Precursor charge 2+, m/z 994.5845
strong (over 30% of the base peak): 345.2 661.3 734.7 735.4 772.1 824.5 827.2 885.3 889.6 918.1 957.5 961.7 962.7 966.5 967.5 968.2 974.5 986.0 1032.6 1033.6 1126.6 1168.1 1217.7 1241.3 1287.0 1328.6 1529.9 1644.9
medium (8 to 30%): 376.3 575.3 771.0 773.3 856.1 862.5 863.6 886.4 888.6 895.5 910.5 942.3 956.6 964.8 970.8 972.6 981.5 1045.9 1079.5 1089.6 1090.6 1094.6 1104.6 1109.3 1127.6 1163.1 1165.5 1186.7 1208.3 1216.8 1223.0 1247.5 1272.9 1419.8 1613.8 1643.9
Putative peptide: (tmt)-N(deam)DGAAILAAVSSIAQK(tmt)
Probability correct: 75%
Other possibilities: something unlisted (25%)
Neutral mass: 1987.154 Da
Annotated peaks:
- 345.2: b1
- 376.3: y1
- 575.3: y3
- 772.1: b6
- 862.5: y6
- 885.3: b7
- 886.4: b7 isotope
- 956.6: b8
- 961.7: y7
- 986.0: prec-H2O++
- 1032.6: y8
- 1033.6: y8 isotope
- 1126.6: b10
- 1127.6: b10 isotope
- 1216.8: y10
- 1643.9: y15

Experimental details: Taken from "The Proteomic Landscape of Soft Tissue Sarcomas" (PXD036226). The analysed material came from Homo sapiens. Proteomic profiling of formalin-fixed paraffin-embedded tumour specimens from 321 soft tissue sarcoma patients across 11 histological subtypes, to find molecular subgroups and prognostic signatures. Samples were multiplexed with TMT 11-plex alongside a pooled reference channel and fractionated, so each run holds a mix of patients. Sample details: material: formalin-fixed paraffin-embedded tumour tissue; clinical group: soft tissue sarcoma; mixed: 10 sarcoma patient samples plus pooled reference; fraction: high-pH fraction 05. The protein sample was treated with trypsin for digestion. Instrument used: Orbitrap Fusion Lumos. Fragmentation used: CID. Fragments were measured at unit resolution, so match them within 0.5 m/z.